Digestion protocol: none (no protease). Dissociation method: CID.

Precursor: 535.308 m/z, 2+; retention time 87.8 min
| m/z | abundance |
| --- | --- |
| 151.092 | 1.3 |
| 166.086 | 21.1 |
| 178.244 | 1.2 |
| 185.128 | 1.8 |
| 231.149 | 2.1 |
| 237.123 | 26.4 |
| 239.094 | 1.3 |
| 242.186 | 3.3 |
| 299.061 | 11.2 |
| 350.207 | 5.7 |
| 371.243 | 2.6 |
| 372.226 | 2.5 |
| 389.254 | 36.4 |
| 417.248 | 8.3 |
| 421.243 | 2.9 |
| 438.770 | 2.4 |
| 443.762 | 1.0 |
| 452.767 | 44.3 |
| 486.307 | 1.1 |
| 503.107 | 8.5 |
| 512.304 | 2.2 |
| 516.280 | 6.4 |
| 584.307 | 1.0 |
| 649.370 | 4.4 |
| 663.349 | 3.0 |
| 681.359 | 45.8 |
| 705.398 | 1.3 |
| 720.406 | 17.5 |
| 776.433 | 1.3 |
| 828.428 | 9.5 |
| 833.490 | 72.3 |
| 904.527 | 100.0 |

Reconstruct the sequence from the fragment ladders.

In neutral form, the 2+ precursor at m/z 535.308 has a mass of 1068.601 Da.

y ions read from the C-terminal end; the starting point is water plus a proton (19.018):
y1 166.086: +147.068 = F
y2 237.123: +71.037 = A
y3 350.207: +113.084 = L/I
y4 421.243: +71.036 = A
y5 584.307: +163.064 = Y
y6 681.359: +97.052 = P
y7 828.428: +147.069 = F
Last y ion to MH+: 241.18 = a gap consistent with K + L/I

b fragments, read from the N-terminus, starting with one proton (1.007):
b2 242.186: +241.179 = a gap consistent with K + L/I
b3 389.254: +147.068 = F
b4 486.307: +97.053 = P
b5 649.370: +163.063 = Y
b6 720.406: +71.036 = A
b7 833.490: +113.084 = L/I
b8 904.527: +71.037 = A
The last b ion falls 147.07 short of MH+ minus water, which corresponds to F

That gives {241.179}FPYALAF; these steps do not settle the rest. Each L may be isoleucine.

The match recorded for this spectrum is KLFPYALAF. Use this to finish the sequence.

KL weighs 241.179, for the gap of 241.179.
Peptide mass: 1068.601 Da (calculated).

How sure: very high, 99%
Explained peaks: 166.086: y1 +F, 237.123: y2 +A, 350.207: y3 +L, 421.243: y4 +A, 584.307: y5 +Y, 681.359: y6 +P, 828.428: y7 +F, 242.186: b2 +KL, 389.254: b3 +F, 486.307: b4 +P, 649.370: b5 +Y, 720.406: b6 +A, 833.490: b7 +L, 417.248: b7^2, 904.527: b8 +A, 452.767: b8^2, 371.243: b3-H2O, 372.226: b3-NH3, 443.762: b8-H2O^2, 185.128: int. AL, 516.280: int. PYALA